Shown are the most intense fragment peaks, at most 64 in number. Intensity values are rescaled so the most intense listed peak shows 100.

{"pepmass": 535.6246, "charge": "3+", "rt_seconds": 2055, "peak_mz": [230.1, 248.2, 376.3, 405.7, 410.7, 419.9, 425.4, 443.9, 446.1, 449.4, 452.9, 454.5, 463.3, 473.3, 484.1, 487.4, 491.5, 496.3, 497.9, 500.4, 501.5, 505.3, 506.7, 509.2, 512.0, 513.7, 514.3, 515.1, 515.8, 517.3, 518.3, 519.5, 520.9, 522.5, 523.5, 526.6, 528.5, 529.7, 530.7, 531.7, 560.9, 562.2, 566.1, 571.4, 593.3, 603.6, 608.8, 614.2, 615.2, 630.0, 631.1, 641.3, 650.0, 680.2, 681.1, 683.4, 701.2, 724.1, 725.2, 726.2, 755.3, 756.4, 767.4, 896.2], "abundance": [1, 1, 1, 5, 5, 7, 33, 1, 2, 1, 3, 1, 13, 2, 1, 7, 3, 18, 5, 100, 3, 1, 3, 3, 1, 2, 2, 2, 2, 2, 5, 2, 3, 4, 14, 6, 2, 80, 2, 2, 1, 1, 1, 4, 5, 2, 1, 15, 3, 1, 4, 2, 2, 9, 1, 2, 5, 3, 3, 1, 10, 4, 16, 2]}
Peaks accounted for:
529.7: parent-18^3
496.3: y9^2
767.4: y7
614.2: b4
463.3: b7^2
680.2: y6
701.2: b5
593.3: y5
506.7: b8^2
615.2: b4 isotope
446.1: y4
681.1: y6 isotope
Candidates:
#1 (+229.16)-GVVESHSSFGTLR (prob. 0.99)
Intensity explained: 38%; Cleavages seen: 6 of 12; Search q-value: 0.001; Protein: Gasdermin-E (Gsdme, Q9Z2D3); Position in protein: 107-119; Observed mass: 1603.852 Da

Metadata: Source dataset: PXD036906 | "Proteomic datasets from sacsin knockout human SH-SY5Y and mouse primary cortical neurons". Origin (species): Mus musculus. The protease used was trypsin. Fragmentation | CID. Fragment m/z values are accurate only to about 0.5.